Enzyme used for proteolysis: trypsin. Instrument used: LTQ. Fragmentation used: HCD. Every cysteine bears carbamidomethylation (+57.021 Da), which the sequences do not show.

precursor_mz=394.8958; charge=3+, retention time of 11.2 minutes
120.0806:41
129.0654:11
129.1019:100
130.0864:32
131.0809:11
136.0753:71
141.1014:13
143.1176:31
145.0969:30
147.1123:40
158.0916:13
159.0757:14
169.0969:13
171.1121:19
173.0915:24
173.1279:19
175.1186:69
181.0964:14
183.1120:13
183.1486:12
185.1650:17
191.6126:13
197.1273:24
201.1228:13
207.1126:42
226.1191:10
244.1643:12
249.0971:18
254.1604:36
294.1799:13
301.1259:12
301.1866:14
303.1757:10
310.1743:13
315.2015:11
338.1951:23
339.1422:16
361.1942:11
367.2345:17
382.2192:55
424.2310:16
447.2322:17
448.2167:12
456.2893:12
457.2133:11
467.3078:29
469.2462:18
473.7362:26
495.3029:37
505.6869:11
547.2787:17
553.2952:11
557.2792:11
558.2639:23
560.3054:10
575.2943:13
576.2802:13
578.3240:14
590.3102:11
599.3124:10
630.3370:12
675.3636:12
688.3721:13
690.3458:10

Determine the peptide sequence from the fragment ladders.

Charge 3+ and m/z 394.8958 put the neutral mass of the precursor at 1181.666 Da.

The y series goes from the C-terminus, and its starting value is water plus a proton (19.018):
y1 147.1123: +128.0945 = K
y2 310.1743: +163.0620 = Y
y3 447.2322: +137.0579 = H
y4 575.2943: +128.0621 = Q
y5 688.3721: +113.0778 = L/I
Step from the final y ion to the whole peptide (MH+): 494.30 = a gap, not read here

b series, read from the N-terminus, starting from a proton (1.007):
b2 254.1604: +253.1531 = a mass that would fit P + R
b3 382.2192: +128.0588 = Q
b4 495.3029: +113.0837 = L/I

From these steps alone: (253.1531 Da)QLLQHYK. Read L as L or I.

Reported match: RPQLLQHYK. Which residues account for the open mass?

253.1531: RP, 253.154 by calculation
The whole peptide comes to 1181.667 Da, against 1181.666 measured.

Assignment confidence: confident, 99%
Labelled peaks: 147.1123 = y1, 310.1743 = y2, 447.2322 = y3, 575.2943 = y4, 688.3721 = y5, 254.1604 = b2, 382.2192 = b3, 191.6126 = b3(2+), 495.3029 = b4, 129.1019 = y1-18, 130.0864 = y1-17, 557.2792 = y4-18, 558.2639 = y4-17, 467.3078 = a4, 136.0753 = Imm-Y